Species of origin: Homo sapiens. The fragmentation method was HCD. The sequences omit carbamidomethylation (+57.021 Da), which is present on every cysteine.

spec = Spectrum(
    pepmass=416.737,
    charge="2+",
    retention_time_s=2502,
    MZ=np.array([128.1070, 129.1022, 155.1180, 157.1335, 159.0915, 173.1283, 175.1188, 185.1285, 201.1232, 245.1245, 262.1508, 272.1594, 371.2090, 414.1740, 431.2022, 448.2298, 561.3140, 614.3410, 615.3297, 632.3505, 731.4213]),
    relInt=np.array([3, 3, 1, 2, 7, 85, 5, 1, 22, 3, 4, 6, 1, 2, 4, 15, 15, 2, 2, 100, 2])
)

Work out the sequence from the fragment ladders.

Taking the precursor at m/z 416.737 with its charge of 2+, we get a neutral mass of 831.459 Da.

Start at 19.018 (water plus a proton) and follow the y series from the C-terminus:
y1 175.1188: +156.1010 = R
y2 262.1508: +87.0320 = S
y3 448.2298: +186.0790 = W
y4 561.3140: +113.0842 = L/I
y5 632.3505: +71.0365 = A
y6 731.4213: +99.0708 = V
Delta mass, final y ion to intact peptide (MH+): 101.05 = T

Take a proton (1.007) as the start and read the b series from the N-terminus:
b2 201.1232: +200.1159 = perhaps L/I + S, or T + V (order unknown)
b3 272.1594: +71.0362 = A

Match: TVALWSR, calculated mass 831.460 Da. Note that the steps do not separate L from I.

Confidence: 99%
Annotated peaks: 175.1188 -> y1; 262.1508 -> y2; 448.2298 -> y3; 561.3140 -> y4; 632.3505 -> y5; 731.4213 -> y6; 201.1232 -> b2; 272.1594 -> b3; 245.1245 -> y2-NH3; 431.2022 -> y3-NH3; 614.3410 -> y5-H2O; 615.3297 -> y5-NH3; 173.1283 -> a2; 157.1335 -> int(AL-CO); 185.1285 -> int(AL); 371.2090 -> int(ALW); 159.0915 -> imm. W